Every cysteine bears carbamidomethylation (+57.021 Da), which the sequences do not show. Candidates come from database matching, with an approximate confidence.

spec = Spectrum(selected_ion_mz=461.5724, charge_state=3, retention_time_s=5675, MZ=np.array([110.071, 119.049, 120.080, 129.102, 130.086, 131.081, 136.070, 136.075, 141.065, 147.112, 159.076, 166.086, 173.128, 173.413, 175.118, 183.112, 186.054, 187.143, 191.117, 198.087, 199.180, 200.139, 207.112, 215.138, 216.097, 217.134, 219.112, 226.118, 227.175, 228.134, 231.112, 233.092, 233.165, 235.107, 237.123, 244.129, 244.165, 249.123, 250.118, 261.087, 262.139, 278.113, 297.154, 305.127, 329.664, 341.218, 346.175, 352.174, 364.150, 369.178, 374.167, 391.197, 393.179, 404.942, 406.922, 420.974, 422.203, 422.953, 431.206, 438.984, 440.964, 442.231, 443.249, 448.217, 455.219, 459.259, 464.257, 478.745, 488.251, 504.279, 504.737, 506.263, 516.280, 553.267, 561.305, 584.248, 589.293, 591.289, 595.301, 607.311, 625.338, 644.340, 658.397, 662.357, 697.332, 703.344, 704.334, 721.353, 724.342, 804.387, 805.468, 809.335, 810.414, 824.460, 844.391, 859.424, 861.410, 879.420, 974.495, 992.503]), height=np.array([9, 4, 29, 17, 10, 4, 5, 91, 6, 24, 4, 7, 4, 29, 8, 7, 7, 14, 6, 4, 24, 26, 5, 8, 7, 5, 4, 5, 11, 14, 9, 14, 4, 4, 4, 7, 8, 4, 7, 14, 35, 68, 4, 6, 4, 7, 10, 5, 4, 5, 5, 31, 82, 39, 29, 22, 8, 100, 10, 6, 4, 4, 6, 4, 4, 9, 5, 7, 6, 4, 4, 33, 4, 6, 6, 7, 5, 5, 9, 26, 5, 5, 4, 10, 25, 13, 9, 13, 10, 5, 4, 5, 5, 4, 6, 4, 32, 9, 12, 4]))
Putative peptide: YNILGTNTIMDK
Match confidence: 0.99
Chemical formula: C60H99N15O20S
Mass error: +3.0 ppm
Share of listed intensity explained: 55%
Bond coverage: 10 of 11
From protein: Heterogeneous nuclear ribonucleoprotein U (HNRNPU, Q00839)
Taxon: Homo sapiens
Order not fixed by the main ion series: Y1-N2
Assignments: 147.11 [y1]; 262.14 [y2]; 393.18 [y3]; 506.26 [y4]; 607.31 [y5]; 721.35 [y6]; 879.42 [y8]; 992.50 [y9]; 278.11 [b2]; 391.20 [b3]; 504.28 [b4]; 561.31 [b5]; 129.10 [y1-H2O]; 130.09 [y1-NH3]; 244.13 [y2-H2O]; 488.25 [y4-H2O]; 703.34 [y6-H2O]; 352.17 [y6-H2O++]; 804.39 [y7-H2O]; 861.41 [y8-H2O]; 431.21 [y8-H2O++]; 974.50 [y9-H2O]; 261.09 [b2-NH3]; 374.17 [b3-NH3]; 644.34 [b6-H2O]; 859.42 [b8-H2O]; 250.12 [a2]; 131.08 [internal GT-CO]; 141.07 [internal GT-H2O]; 159.08 [internal GT]; 187.14 [internal TI-CO]; 198.09 [internal TN-H2O]; 199.18 [internal IL-CO]; 200.14 [internal NI-CO]; 215.14 [internal TI]; 216.10 [internal TN]; 227.18 [internal IL]; 228.13 [internal NI]; 341.22 [internal NIL]; 136.08 [immonium Y]

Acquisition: Species sampled: Homo sapiens. The peptides come from proteins digested with trypsin. Instrument used: Orbitrap Fusion. Fragmentation used: HCD.